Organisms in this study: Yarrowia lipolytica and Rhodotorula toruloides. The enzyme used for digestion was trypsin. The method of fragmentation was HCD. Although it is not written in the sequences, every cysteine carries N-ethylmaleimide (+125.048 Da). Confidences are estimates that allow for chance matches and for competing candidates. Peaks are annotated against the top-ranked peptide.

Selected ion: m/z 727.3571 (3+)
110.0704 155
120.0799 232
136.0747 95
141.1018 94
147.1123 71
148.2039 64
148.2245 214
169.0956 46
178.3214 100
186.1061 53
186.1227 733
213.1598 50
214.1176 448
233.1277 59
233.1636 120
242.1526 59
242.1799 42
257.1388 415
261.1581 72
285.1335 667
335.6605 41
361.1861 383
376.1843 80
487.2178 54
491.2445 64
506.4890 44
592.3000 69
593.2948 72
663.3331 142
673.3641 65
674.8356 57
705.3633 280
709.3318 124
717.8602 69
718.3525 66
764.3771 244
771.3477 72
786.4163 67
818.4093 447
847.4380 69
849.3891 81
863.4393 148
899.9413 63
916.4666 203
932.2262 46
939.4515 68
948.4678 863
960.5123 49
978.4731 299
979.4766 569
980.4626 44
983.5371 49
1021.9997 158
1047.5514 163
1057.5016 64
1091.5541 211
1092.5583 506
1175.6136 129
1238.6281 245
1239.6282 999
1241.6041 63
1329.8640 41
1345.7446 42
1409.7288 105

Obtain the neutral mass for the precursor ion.
The value is 2179.049 Da, the product of (m/z − 1.00728) and 3.

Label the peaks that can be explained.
{"y7": 847.4380, "y8": 960.5123, "y9": 1047.5514, "y10": 1175.6136, "y12": 1409.7288, "y12^2": 705.3633, "y14^2": 818.4093, "y15^2": 899.9413, "y16^2": 948.4678, "y17^2": 1021.9997, "b2": 285.1335, "b6": 771.3477, "y12-CH4SO^2": 673.3641, "y14-CH4SO^2": 786.4163, "y16-CH4SO^2": 916.4666, "y16-H2O^2": 939.4515, "a2": 257.1388, "int. PYPE": 487.2178, "imm H": 110.0704, "imm F": 120.0799, "imm Y": 136.0747}

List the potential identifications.
- HFPYPEPHQSLSELVM[Oxidation]PR - 99%

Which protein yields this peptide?
Mitochondrial aspartate-glutamate transporter AGC1 (FGENESH: predicted gene_9.465, A0A0K3CJZ1, Rhodotorula toruloides), residues 646 to 663; number of other genes with the same peptide: 2.

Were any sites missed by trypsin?
There are none.

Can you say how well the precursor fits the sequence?
Error -1.2 ppm vs. calculated m/z 727.3580.

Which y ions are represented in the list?
y7, y8, y9, y10, y12, y14, y15, y16 and y17.